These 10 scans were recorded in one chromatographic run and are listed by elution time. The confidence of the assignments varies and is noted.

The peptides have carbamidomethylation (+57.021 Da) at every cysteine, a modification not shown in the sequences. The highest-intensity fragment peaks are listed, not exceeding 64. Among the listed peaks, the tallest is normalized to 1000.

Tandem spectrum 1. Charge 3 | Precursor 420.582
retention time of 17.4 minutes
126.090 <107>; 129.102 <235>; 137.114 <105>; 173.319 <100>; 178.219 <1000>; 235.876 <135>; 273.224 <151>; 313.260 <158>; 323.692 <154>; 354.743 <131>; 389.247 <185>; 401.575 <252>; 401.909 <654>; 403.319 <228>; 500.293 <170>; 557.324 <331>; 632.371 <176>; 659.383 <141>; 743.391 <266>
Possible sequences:
1. KLDSLGKEKNK: 0.90
Theoretical neutral mass: 1258.7245 Da
Matched intensity: 23%
Bonds covered: 4 of 10
Stretches of unproven order: K1-L5, K7-E8, N10-K11
Peaks accounted for: 129.10 (y(1)-18) | 323.69 (y(5)(2+)) | 389.25 (y(3)) | 500.29 (b(9)(2+)) | 557.32 (b(5))

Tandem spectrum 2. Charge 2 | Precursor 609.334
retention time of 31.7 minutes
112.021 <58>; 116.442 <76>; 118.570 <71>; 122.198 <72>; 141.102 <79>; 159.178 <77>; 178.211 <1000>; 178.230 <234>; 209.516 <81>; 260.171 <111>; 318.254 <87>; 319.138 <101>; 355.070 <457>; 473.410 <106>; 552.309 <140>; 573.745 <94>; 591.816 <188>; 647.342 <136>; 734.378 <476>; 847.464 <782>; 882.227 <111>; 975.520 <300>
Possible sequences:
1. K(+114.04)QLSSQGTVR: 0.90
Theoretical neutral mass: 1216.6524 Da
Matched intensity: 35%
Bonds covered: 4 of 9
Stretches of unproven order: S5-R10
Peaks accounted for: 647.34 (y(6)) | 734.38 (y(7)) | 847.46 (y(8)) | 975.52 (y(9))

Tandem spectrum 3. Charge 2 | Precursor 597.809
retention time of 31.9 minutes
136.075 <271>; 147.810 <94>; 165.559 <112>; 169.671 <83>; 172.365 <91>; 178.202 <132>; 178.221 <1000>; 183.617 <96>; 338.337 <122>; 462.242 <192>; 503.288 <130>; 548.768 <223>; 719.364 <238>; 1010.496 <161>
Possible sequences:
1. LAYQTDNK(+114.04)K: 0.75
2. LAYQTDNKK(+114.04): 0.10
Positional isomers that this scan does not fully resolve.
Peaks accounted for for the first candidate: 136.08 (Imm-Y) | 503.29 (y(3)) | 719.36 (y(5)) | 1010.50 (y(7))

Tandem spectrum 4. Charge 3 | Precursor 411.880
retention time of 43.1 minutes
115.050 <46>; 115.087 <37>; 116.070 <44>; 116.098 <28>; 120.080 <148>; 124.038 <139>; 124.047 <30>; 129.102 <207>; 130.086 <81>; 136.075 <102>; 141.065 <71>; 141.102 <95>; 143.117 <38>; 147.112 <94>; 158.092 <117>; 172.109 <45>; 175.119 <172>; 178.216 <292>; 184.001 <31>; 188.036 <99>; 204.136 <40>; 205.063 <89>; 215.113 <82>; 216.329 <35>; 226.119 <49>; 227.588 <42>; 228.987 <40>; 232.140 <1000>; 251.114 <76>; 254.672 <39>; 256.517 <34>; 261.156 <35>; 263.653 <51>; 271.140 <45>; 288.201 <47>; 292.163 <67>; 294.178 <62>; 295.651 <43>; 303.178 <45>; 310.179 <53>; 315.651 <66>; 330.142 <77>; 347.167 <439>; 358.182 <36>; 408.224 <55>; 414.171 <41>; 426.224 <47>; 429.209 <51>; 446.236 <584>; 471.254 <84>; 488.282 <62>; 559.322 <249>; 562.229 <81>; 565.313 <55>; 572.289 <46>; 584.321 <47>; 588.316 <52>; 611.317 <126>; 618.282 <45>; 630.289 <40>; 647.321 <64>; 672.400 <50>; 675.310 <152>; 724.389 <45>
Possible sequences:
1. GM(+15.99)DK(+114.04)LIVDGR: 0.99
Theoretical neutral mass: 1232.6183 Da
Matched intensity: 54%
Bonds covered: 7 of 9
Stretches of unproven order: G1-M2, D3-K4
Peaks accounted for: 141.07 (b(2)-64) | 158.09 (y(1)-17) | 175.12 (y(1)) | 205.06 (b(2)) | 215.11 (y(2)-17) | 232.14 (y(2)) | 330.14 (y(3)-17) | 347.17 (y(3)) | 429.21 (y(4)-17) | 446.24 (y(4)) | 471.25 (int(DK(+114.04)L)) | 559.32 (y(5)) | 562.23 (b(4)) | 611.32 (b(5)-64) | 647.32 (a(5)) | 672.40 (y(6)) | 675.31 (b(5))

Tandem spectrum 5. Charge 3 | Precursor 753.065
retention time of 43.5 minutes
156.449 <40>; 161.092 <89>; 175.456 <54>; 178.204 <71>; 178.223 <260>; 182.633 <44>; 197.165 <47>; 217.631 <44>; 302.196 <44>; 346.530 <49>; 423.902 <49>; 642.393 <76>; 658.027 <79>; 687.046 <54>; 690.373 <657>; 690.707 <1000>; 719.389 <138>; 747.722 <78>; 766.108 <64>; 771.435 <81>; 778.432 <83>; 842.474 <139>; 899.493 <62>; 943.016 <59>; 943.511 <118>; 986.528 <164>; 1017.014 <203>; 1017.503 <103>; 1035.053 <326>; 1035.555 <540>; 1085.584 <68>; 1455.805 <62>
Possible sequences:
1. TSPSSDKVQK(+114.04)DKAELISGPR: 0.45
2. TSPSSDK(+114.04)VQKDKAELISGPR: 0.30
3. TSPSSDKVQKDK(+114.04)AELISGPR: 0.15
Positional isomers that this scan does not fully resolve.
Peaks accounted for for the first candidate: 161.09 (a(2)) | 642.39 (y(6)) | 690.37 (y(18)(3+)) | 690.71 (y(18)(3+) iso1) | 719.39 (y(12)-18(2+)) | 771.44 (y(7)) | 842.47 (y(8)) | 899.49 (y(15)(2+)) | 943.02 (y(16)(2+)) | 943.51 (y(16)(2+) iso1) | 986.53 (y(17)(2+)) | 1035.05 (y(18)(2+)) | 1035.56 (y(18)(2+) iso1)

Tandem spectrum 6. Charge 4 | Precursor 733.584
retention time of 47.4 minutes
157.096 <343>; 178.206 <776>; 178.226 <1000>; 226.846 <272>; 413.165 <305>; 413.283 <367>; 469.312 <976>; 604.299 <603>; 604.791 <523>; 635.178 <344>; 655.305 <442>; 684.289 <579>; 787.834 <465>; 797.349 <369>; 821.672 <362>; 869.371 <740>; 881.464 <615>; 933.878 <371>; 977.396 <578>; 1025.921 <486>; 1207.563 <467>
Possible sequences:
1. LLK(+114.04)PGEEPSEYTDEEDTKDHNKQD: 0.90
Theoretical neutral mass: 2930.3054 Da
Matched intensity: 50%
Bonds covered: 6 of 23
Stretches of unproven order: L1-K3, P4-E7, T12-D24
Peaks accounted for: 413.17 (int(PGEE)) | 469.31 (b(3)) | 684.29 (y(17)(3+)) | 787.83 (y(13)(2+)) | 821.67 (y(21)(3+)) | 869.37 (y(14)(2+)) | 881.46 (b(7)) | 933.88 (y(15)(2+)) | 977.40 (y(16)(2+)) | 1025.92 (y(17)(2+))

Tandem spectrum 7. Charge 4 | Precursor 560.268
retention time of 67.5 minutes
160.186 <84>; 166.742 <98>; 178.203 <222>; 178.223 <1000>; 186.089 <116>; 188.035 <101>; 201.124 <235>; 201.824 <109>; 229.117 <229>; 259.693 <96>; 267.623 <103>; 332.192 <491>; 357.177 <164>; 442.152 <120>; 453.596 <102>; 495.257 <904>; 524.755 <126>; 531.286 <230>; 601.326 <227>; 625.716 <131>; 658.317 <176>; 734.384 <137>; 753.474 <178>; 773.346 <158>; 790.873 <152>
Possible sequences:
1. VEQWK(+114.04)EKFFEDYYGQK: 0.45
2. VEQWKEK(+114.04)FFEDYYGQK: 0.45
Positional isomers that this scan does not fully resolve.
Peaks accounted for for the first candidate: 186.09 (int(GQ)) | 201.12 (a(2)) | 229.12 (b(2)) | 332.19 (y(3)) | 357.18 (b(3)) | 495.26 (y(4)) | 658.32 (y(5)) | 773.35 (y(6)) | 790.87 (b(11)(2+))

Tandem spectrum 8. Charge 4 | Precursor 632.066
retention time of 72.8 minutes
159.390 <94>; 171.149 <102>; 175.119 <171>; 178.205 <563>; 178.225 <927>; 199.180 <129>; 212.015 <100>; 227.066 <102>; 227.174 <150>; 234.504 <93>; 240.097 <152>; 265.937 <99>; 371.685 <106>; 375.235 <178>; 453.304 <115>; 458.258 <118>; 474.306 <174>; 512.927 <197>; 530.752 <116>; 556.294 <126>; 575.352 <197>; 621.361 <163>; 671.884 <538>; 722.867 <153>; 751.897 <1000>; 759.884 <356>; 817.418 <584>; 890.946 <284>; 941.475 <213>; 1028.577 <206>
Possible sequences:
1. EQGSK(+114.04)TFMCTGRPGWLTVSLR: 0.99
Theoretical neutral mass: 2524.2315 Da
Matched intensity: 51%
Bonds covered: 11 of 20
Stretches of unproven order: E1-K5, G11-R12, P13-L16, S19-L20
Peaks accounted for: 175.12 (y(1)) | 240.10 (b(2)-18) | 375.24 (y(3)) | 474.31 (y(4)) | 575.35 (y(5)) | 621.36 (y(11)(2+)) | 671.88 (y(12)(2+)) | 751.90 (y(13)(2+)) | 817.42 (y(14)(2+)) | 890.95 (y(15)(2+)) | 941.48 (y(16)(2+)) | 1028.58 (y(9))

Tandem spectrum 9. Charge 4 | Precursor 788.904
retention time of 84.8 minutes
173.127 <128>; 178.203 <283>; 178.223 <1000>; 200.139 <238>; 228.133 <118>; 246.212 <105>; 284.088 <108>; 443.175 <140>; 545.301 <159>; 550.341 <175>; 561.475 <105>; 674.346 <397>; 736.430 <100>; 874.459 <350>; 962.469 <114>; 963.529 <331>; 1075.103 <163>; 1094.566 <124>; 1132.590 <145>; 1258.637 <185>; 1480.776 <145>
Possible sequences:
1. NLFVDKNMK(+114.04)YIPTEDVSGLSLEEQLR: 0.50
2. NLFVDK(+114.04)NMKYIPTEDVSGLSLEEQLR: 0.05
3. another sequence or form: 0.45
Positional isomers that this scan does not fully resolve.
Peaks accounted for for the first candidate: 200.14 (a(2)) | 228.13 (b(2)) | 443.18 (int(PTED)) | 545.30 (y(4)) | 674.35 (y(5)) | 874.46 (y(7)) | 962.47 (b(8)) | 1480.78 (b(11))

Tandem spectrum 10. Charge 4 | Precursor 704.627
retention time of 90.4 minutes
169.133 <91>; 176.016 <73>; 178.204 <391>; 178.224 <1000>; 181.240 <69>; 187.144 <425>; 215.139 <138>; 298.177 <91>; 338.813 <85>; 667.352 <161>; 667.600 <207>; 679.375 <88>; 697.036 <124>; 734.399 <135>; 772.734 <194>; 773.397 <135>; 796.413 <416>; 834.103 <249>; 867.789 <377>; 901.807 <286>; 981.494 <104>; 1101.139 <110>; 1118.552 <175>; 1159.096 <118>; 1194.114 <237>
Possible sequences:
1. LTTLADLFRPPIDLMHK(+114.04)GSFETAK: 0.85
2. another sequence or form: 0.15
Theoretical neutral mass: 2814.4738 Da
Matched intensity: 49%
Bonds covered: 7 of 23
Stretches of unproven order: L1-T2, L7-M15, K17-K24
Peaks accounted for: 187.14 (a(2)) | 215.14 (b(2)) | 298.18 (b(3)-18) | 667.35 (int(PPIDLM)) | 734.40 (y(18)(3+)) | 772.73 (y(19)(3+)) | 796.41 (y(20)(3+)) | 834.10 (y(21)(3+)) | 867.79 (y(22)(3+)) | 981.49 (y(8)) | 1118.55 (y(9)) | 1194.11 (y(20)(2+))

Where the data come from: The sample derives from Homo sapiens. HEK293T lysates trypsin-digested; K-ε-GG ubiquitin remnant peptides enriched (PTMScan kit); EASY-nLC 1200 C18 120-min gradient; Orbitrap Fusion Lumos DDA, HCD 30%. The sample: strain: HEK293T; material: cells; genotype: mysterin ATPase mutant (K2426A/K2775A) overexpression; extract: K-ε-GG ubiquitin remnant peptide enrichment. Protein digestion was performed with trypsin. The peptide ions were fragmented by HCD; the mass spectrometer was Orbitrap Fusion Lumos.